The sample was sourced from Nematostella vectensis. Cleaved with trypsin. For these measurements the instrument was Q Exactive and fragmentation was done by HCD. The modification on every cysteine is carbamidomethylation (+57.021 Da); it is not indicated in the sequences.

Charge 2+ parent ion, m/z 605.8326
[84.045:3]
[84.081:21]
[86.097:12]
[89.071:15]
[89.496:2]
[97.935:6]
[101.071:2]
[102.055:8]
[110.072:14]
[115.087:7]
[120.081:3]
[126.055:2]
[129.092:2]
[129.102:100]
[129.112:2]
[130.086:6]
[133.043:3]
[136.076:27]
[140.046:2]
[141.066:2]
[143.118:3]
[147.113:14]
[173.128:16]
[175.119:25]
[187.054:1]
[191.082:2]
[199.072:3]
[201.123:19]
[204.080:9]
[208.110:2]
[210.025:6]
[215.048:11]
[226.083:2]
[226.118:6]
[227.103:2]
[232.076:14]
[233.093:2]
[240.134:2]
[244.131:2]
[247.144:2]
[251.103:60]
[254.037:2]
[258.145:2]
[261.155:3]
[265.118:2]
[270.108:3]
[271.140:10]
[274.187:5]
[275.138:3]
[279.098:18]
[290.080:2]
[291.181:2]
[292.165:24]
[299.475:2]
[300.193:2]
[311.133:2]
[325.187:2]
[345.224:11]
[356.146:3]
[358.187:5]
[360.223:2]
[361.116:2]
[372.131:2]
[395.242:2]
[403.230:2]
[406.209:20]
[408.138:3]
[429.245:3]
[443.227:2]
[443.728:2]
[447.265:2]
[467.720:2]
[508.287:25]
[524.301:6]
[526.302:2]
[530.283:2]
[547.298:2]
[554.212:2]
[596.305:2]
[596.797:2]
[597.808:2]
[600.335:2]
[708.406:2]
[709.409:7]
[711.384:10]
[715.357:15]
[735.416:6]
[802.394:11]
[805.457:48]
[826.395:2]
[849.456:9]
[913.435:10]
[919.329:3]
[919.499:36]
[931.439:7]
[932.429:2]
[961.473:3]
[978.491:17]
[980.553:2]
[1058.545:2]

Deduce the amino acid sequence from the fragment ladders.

The precursor appears at m/z 605.8326 with charge 2+; its neutral mass is 1209.651 Da.

Take water plus a proton (19.018) as the start and read the y series from the C-terminus:
y1 175.119: +156.101 = R
y2 274.187: +99.068 = V
y3 345.224: +71.037 = A
y4 508.287: +163.063 = Y
y6 708.406: +200.119 = a gap (could be L/I + S, or T + V, in either order)
y7 805.457: +97.051 = P
y8 919.499: +114.042 = N
Delta mass, final y ion to intact peptide (MH+): 291.16 = a gap (could be K + Y, in either order)

Reading from the N-terminal end, the b series starts at a proton (1.007):
b2 292.165: +291.158 = a gap (could be K + Y, in either order)
b3 406.209: +114.044 = N

Reading, N- to C-terminus: (291.158 Da)NP(200.119 Da)YAVR (unresolved stretches are given as masses).

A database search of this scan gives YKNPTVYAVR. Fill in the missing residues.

Gap 291.158 -> YK (291.158)
Gap 200.119 -> TV (200.116)
Total: 1209.651 Da calculated, 1209.651 Da from the precursor.

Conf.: 0.99
Matched peaks: 84.081 imm. K-NH3, 129.112 imm. R, 136.076 imm. Y, 175.119 y1, 274.187 y2, 275.138 b2-NH3, 292.165 b2, 345.224 y3, 403.230 y7++, 406.209 b3, 508.287 y4, 524.301 y9++, 708.406 y6, 805.457 y7, 919.499 y8